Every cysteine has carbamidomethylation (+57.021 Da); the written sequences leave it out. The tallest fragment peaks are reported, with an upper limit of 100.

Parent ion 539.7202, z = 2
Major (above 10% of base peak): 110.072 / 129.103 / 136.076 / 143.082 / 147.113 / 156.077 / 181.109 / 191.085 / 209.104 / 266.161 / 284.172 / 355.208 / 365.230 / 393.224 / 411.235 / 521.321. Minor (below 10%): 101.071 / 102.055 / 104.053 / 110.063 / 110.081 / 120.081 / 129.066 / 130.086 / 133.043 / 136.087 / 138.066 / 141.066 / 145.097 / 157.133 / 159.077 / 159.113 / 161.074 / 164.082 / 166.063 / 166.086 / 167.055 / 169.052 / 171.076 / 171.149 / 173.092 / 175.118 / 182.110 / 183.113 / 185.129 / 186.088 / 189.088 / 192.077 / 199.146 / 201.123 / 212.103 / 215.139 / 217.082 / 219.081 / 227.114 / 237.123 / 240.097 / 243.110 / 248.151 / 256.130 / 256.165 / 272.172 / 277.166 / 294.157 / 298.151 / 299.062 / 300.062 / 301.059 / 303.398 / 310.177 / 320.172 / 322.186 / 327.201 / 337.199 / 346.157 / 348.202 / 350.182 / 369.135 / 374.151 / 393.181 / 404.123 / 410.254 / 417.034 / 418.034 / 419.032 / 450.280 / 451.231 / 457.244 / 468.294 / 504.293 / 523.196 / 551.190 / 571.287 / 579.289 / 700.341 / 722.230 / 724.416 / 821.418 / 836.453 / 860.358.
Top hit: SMCENFYK 0.90
Theoretical neutral mass: 1077.4260 Da
Error: -0.1 ppm
Intensity explained: 10%
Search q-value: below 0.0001
Protein: Synaptojanin-1 (SYNJ1, O43426)
Protein's organism: Homo sapiens
Stretches of unproven order: S1-M2
Assigned peaks: 102.055 immonium E, 104.053 immonium M, 120.081 immonium F, 129.103 y1-H2O, 130.086 y1-NH3, 133.043 immonium C(cam), 136.076 immonium Y, 147.113 y1, 191.085 a2, 219.081 b2, 310.177 y2, 457.244 y3, 571.287 y4, 700.341 y5, 860.358 y6

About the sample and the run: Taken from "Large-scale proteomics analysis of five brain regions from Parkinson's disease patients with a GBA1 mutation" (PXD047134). Organism: Homo sapiens. The sample: material: brain tissue; clinical group: idiopathic Parkinson's disease. Proteolysis was carried out with trypsin. Instrument and fragmentation method: Q Exactive HF, HCD.